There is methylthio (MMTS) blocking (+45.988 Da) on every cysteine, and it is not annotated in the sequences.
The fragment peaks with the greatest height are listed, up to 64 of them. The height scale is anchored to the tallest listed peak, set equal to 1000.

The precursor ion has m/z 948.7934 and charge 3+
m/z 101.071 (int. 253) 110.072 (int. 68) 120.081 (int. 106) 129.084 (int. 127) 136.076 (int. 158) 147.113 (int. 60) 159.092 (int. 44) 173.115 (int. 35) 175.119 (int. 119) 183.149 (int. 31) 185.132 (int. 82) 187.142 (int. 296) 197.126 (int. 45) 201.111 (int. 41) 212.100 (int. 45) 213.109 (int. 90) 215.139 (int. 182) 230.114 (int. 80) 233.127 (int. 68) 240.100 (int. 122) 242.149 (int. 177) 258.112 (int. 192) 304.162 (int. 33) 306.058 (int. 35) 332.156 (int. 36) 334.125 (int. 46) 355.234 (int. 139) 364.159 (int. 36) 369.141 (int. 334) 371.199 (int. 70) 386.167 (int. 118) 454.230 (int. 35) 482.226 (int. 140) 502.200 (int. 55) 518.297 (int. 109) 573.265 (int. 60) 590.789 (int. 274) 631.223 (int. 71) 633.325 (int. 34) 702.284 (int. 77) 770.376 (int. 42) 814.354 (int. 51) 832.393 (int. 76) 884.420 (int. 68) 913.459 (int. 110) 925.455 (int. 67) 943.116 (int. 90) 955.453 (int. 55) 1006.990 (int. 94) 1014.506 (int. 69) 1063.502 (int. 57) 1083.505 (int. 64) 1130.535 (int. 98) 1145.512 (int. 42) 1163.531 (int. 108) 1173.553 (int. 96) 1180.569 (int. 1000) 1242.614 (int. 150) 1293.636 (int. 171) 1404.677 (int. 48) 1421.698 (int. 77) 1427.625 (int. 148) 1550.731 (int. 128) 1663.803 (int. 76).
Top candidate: QEQLCAIYSVLEQLPQANHDTLER
ID confidence: near certain, 99%
Mods: only the fixed ones | Precursor mass error: +0.1 ppm | Share of listed intensity explained: 70% | Bonds covered: 16 of 23 | Observed mass: 2843.358 Da
Identified fragments: a1+ (101.071); imm(H) (110.072); imm(Y) (136.076); y1+ (175.119); internal TL-CO (187.142); internal TL-H2O (197.126); internal TL (215.139); a2+ (230.114); b2-H2O+ (240.100); internal QL (242.149); b2+ (258.112); y2+ (304.162); internal LCA (334.125); b3-NH3+ (369.141); b3+ (386.167); b4-NH3+ (482.226); y4+ (518.297); y10++ (590.789); b5-NH3+ (631.223); y5+ (633.325); y6+ (770.376); b7-H2O+ (814.354); y7+ (884.420); precursor-NH3+++ (943.116); y8+ (955.453); y17++ (1006.990); y9+ (1083.505); b10-H2O+ (1163.531); y20++ (1173.553); y10+ (1180.569); y11+ (1293.636); y12-NH3+ (1404.677); y12+ (1421.698); y13+ (1550.731)

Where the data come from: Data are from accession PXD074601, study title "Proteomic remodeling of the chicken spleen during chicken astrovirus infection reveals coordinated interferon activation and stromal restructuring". organism=Gallus gallus. Sample details: strain: specific-pathogen-free White Leghorn; material: spleen; time: 4 days post-infection. Protein digestion was performed with trypsin. The instrument in this experiment was Q Exactive.